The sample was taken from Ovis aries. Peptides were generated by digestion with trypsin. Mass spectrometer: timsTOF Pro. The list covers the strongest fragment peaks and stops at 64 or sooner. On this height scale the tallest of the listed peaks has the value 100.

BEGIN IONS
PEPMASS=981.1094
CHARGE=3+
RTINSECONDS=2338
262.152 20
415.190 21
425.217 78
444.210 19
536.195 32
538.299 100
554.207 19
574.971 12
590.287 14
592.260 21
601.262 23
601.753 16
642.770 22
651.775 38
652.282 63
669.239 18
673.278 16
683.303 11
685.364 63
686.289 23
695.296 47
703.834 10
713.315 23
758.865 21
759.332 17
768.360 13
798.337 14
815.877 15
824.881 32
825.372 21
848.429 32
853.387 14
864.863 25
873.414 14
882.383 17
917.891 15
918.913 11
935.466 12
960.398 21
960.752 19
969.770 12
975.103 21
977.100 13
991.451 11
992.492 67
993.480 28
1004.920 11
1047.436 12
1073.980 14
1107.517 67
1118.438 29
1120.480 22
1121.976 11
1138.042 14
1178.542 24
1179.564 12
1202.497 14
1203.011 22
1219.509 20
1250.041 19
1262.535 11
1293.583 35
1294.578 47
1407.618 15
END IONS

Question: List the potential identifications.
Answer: [-17.0265]-QPESEDKYGTTTSQLDADGSYFLYSR
Estimated confidence: very strong, 99%

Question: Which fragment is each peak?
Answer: {"y2": 262.152, "y3": 425.217, "int SQLD": 444.210, "b5-H2O": 536.195, "y4": 538.299, "b5": 554.207, "b11-H2O^2": 601.262, "b11-NH3^2": 601.753, "b12-H2O^2": 651.775, "b12-NH3^2": 652.282, "b6": 669.239, "y5": 685.364, "b13-H2O^2": 695.296, "y12^2": 703.834, "y13-H2O^2": 758.865, "b14-H2O^2": 759.332, "b15-H2O^2": 815.877, "b15^2": 824.881, "y6": 848.429, "y15-NH3^2": 853.387, "b16^2": 882.383, "b17^2": 917.891, "y7": 935.466, "b8": 960.398, "p-H2O^3": 975.103, "y18^2": 991.451, "y8": 992.492, "b20^2": 1047.436, "y9": 1107.517, "b21-NH3^2": 1120.480, "y10": 1178.542, "b22^2": 1202.497, "b11": 1219.509, "b23-H2O^2": 1250.041, "y11": 1293.583, "y11 13C": 1294.578, "b13": 1407.618}

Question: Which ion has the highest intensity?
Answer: It is y4 at m/z 538.299: the last 4 residues (LYSR), charge 1+.

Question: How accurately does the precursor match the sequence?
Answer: Compared with the calculated m/z (981.1052), the error amounts to +4.3 ppm.

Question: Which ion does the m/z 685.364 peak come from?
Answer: The signal at m/z 685.364 is annotated y5: the last 5 residues (FLYSR), charge 1+.